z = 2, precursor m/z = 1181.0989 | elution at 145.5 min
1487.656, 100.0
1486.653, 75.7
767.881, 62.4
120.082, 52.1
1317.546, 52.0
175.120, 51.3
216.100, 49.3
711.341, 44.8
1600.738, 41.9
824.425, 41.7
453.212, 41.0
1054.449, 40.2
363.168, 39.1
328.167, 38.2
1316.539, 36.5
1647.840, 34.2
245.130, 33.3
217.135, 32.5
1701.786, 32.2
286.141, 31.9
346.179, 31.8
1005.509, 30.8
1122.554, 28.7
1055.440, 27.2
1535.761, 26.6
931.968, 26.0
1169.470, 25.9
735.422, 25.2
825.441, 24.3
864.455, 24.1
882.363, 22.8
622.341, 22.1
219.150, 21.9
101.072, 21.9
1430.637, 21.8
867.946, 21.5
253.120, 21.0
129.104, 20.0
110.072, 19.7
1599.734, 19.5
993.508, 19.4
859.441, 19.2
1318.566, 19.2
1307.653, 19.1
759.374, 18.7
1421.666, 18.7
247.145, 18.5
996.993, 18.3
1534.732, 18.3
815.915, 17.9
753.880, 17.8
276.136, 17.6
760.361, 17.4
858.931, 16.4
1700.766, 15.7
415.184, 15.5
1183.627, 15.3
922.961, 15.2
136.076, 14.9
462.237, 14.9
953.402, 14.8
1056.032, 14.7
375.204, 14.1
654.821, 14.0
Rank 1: KELNHLEEEGQNLLSQFVAY, probability 0.99
Modifications: none
Formula: C105H161N27O35
Calculated mass: 2360.1648 Da
Mass error: +7.8 ppm
Intensity explained: 41%
Cleavages seen: 13 of 19
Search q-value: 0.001
Source protein: Mitochondrial outer membrane protein OM14 C-terminal domain-containing protein (CAALFM_C101490WA, Q5A8Z9)
Order not shown by the fragments: K1-H5, G10-Q11, A19-Y20
Annotated peaks: Q immonium 101.072; H immonium 110.072; F immonium 120.082; Y immonium 136.076; y2 253.120; int(SQF) 363.168; int(QFV) 375.204; int(SQFV) 462.237; b5 622.341; b12^2 711.341; b6 735.422; b13-NH3^2 759.374; b13^2 767.881; b14-NH3^2 815.915; b14^2 824.425; b15-H2O^2 858.931; b15-NH3^2 859.441; b7 864.455; b15^2 867.946; b16-H2O^2 922.961; b16^2 931.968; b8 993.508; b17-NH3^2 996.993; b17^2 1005.509; b9 1122.554; b11 1307.653; b12 1421.666; b13 1534.732; b14 1647.840

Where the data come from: Biological source: Candida albicans. Sample details: material: isolated mitochondria; extract: FASP trypsin digest. The protease here was trypsin. The instrument in this experiment was LTQ Orbitrap Elite; ions were fragmented by HCD.